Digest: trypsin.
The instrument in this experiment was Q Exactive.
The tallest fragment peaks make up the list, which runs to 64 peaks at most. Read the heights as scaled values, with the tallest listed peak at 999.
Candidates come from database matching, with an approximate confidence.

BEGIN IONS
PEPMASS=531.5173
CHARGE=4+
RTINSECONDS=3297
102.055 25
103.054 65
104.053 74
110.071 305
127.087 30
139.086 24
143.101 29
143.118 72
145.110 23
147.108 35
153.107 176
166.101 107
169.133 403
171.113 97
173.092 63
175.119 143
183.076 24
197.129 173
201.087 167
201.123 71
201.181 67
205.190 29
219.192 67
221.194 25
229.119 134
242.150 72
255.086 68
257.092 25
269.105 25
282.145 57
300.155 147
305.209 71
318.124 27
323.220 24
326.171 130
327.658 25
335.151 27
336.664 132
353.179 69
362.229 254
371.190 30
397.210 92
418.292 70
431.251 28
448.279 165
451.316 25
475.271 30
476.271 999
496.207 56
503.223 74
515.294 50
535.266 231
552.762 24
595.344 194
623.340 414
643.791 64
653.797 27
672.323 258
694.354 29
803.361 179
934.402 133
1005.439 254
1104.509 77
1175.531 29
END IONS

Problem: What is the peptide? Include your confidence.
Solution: [iTRAQ8plex]-GNFPVEAVAMMHSIC[Carbamidomethyl]R, almost certain

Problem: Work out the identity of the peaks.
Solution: {"102.055": "E immonium", "104.053": "M immonium", "110.071": "H immonium", "143.118": "internal-AV-CO", "169.133": "internal-PV-CO", "171.113": "internal-AV", "173.092": "internal-EA-CO", "175.119": "y1", "183.076": "internal-EA-H2O", "197.129": "internal-PV", "201.087": "internal-EA", "201.123": "internal-SI", "229.119": "internal-VE", "242.150": "internal-AVA", "269.105": "internal-MH", "282.145": "internal-VEA-H2O", "300.155": "internal-VEA", "305.209": "whole tag", "318.124": "y2-NH3", "326.171": "internal-PVE", "327.658": "y5-H2O(2+)", "335.151": "y2", "336.664": "y5(2+)", "362.229": "b1", "371.190": "internal-EAVA", "448.279": "a2", "476.271": "b2", "503.223": "y8(2+)", "535.266": "y4", "552.762": "y9(2+)", "595.344": "a3", "623.340": "b3", "643.791": "y11-H2O(2+)", "672.323": "y5", "803.361": "y6", "934.402": "y7", "1005.439": "y8", "1104.509": "y9", "1175.531": "y10"}

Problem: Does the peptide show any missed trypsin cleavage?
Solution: No missed sites.

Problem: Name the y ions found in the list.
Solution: y1, y2, y4, y5, y6, y7, y8, y9 and y10.

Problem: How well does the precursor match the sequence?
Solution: The theoretical value, m/z 531.5180, yields a relative error of -1.3 ppm.